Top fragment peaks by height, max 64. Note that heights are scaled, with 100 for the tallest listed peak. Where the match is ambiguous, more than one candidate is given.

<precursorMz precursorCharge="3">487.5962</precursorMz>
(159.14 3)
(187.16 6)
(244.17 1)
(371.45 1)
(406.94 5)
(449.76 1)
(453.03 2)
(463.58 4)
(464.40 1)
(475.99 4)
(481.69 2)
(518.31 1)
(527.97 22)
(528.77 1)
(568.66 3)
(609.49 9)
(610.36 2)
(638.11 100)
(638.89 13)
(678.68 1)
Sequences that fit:
1. DAGYEIALDRLPK (0.99)
PTMs: none; Calculated monoisotopic mass: 1459.7671 Da; Error: -0.2 ppm; Cleavages seen: 3 of 12; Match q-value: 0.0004; Precursor neutral mass: 1459.767 Da
Peak assignments:
y11²⁺: 638.11
y9²⁺: 527.97
y10²⁺ or b11²⁺: 609.49
b2: 187.16
y8²⁺: 463.58
a2: 159.14

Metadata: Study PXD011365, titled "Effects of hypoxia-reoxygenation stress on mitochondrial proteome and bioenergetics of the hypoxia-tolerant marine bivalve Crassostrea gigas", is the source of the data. In terms of species, the sample is from Magallana gigas. Sample details: material: gill mitochondria; extract: phosphoprotein-enriched mitochondrial proteins. Digestion protease: trypsin. Fragment m/z values are accurate only to about 0.5.